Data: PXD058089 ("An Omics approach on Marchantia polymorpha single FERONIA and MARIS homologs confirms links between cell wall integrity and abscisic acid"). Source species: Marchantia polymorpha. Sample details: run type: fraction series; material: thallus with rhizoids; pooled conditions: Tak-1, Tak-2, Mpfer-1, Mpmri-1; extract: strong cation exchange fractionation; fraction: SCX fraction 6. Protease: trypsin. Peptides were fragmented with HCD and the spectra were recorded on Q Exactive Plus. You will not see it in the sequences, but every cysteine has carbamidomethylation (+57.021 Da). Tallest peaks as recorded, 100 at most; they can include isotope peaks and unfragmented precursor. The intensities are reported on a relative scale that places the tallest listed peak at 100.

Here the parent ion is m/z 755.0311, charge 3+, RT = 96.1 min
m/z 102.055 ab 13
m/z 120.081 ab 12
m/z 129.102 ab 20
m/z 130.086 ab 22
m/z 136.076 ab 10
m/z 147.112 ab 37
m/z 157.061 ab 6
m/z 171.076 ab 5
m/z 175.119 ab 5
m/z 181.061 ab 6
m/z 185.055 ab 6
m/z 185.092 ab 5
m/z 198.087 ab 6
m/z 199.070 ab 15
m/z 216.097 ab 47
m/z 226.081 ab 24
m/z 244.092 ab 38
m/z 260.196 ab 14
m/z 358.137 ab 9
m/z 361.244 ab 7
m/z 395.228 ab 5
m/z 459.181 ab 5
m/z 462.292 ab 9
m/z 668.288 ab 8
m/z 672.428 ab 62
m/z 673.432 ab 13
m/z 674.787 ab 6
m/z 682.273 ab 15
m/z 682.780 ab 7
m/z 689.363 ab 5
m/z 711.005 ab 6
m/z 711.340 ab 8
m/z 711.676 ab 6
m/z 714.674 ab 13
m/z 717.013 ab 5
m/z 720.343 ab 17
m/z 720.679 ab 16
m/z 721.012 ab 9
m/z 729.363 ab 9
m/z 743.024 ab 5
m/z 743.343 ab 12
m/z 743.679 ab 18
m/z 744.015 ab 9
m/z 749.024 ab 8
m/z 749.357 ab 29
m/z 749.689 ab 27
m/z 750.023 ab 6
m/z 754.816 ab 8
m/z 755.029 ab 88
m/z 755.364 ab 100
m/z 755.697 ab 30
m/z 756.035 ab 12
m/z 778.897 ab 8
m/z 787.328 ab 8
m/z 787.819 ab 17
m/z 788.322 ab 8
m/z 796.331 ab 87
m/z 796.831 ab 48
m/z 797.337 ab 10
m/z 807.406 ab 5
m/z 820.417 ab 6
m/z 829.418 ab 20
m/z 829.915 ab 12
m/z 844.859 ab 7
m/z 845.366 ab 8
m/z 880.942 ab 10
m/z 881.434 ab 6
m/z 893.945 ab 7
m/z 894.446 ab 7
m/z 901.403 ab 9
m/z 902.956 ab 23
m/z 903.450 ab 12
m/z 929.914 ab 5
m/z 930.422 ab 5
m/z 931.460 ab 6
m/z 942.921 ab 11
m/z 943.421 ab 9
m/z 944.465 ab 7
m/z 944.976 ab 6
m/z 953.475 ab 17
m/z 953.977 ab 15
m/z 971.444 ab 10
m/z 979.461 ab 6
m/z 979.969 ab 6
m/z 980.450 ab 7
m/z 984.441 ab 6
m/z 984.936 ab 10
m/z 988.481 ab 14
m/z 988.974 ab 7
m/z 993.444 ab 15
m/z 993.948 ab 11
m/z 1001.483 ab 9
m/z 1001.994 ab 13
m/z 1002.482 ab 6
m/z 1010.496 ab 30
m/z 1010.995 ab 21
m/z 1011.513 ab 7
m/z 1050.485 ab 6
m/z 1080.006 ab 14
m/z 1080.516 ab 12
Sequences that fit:
#1 NENTFTVGGLYELDPLTTLK, carrying a calcium ion in place of two protons (+37.947 Da) at an undetermined site	90%
Neutral mass: 2262.071 Da
Fragment annotation:
m/z 147.11: y1
m/z 260.20: y2
m/z 361.24: y3
m/z 462.29: y4
m/z 672.43: y6
m/z 729.36: y13(2+)
m/z 778.90: y14(2+)
m/z 829.42: y15(2+)
m/z 902.96: y16(2+)
m/z 953.48: y17(2+)
m/z 1010.50: y18(2+)
m/z 717.01: y19(3+)
m/z 244.09: b2
m/z 358.14: b3
m/z 459.18: b4
m/z 129.10: y1-H2O
m/z 130.09: y1-NH3
m/z 820.42: y15-H2O(2+)
m/z 893.95: y16-H2O(2+)
m/z 944.47: y17-H2O(2+)
m/z 1001.48: y18-H2O(2+)
m/z 1001.99: y18-NH3(2+)
m/z 226.08: b2-H2O
m/z 845.37: b8-H2O
m/z 216.10: a2
m/z 749.02: parent-H2O(3+)
m/z 749.36: parent-NH3(3+)
m/z 755.03: parent(3+)
m/z 102.06: imm E
m/z 120.08: imm F
m/z 136.08: imm Y
m/z 673.43: y6 13C
m/z 749.69: parent-NH3(3+) 13C
m/z 750.02: parent-NH3(3+) 13C2
m/z 755.36: parent(3+) 13C
m/z 755.70: parent(3+) 13C2
m/z 756.04: parent(3+) 13C3
m/z 829.92: y15(2+) 13C
m/z 894.45: y16-H2O(2+) 13C
m/z 903.45: y16(2+) 13C
m/z 953.98: y17(2+) 13C
m/z 1011.00: y18(2+) 13C